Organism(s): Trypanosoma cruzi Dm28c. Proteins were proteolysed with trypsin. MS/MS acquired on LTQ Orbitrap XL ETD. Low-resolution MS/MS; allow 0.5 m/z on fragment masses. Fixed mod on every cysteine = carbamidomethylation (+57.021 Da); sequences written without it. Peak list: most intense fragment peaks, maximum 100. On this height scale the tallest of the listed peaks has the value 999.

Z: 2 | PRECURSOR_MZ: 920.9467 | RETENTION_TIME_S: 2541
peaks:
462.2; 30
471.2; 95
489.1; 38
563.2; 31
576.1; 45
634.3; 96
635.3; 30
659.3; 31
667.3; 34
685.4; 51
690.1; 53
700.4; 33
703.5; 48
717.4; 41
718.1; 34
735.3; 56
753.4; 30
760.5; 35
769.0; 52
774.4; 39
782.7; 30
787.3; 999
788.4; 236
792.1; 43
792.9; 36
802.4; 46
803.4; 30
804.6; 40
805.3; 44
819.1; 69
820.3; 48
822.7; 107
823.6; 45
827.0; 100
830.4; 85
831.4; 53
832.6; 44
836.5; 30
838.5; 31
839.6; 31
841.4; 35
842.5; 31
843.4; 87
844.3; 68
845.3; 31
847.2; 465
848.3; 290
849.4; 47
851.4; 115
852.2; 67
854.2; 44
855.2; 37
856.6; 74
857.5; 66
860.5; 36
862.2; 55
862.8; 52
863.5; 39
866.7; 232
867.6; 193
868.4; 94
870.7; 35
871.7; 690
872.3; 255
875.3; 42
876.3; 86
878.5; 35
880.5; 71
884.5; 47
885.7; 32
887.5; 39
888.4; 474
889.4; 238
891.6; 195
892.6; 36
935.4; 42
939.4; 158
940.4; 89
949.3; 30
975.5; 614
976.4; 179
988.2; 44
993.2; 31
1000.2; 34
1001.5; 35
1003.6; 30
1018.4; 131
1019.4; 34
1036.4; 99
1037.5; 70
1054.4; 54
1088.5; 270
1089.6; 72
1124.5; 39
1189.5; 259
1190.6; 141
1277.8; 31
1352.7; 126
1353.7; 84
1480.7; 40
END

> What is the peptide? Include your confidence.
TMAGGAYTLSTPNNSTVR
ID confidence: 0.99

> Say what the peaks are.
462.2 [y4+], 471.2 [b6-H2O+], 489.1 [b6+], 634.3 [b7-H2O+], 635.3 [b7-H2O+ 13C], 735.3 [b8-H2O+], 753.4 [b8+], 787.3 [y7+], 788.4 [y7+ 13C], 888.4 [y8+], 889.4 [y8+ 13C], 935.4 [b10-H2O+], 975.5 [y9+], 976.4 [y9+ 13C], 1036.4 [b11-H2O+], 1037.5 [b11-H2O+ 13C], 1054.4 [b11+], 1088.5 [y10+], 1089.6 [y10+ 13C], 1189.5 [y11+], 1190.6 [y11+ 13C], 1352.7 [y12+], 1353.7 [y12+ 13C], 1480.7 [y14+]

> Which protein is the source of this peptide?
Ribosomal protein L37 (TCDM_14191, V5BU68), residues 63 to 80.

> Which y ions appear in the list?
y4, y7, y8, y9, y10, y11, y12 and y14.

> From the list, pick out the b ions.
b6, b8 and b11.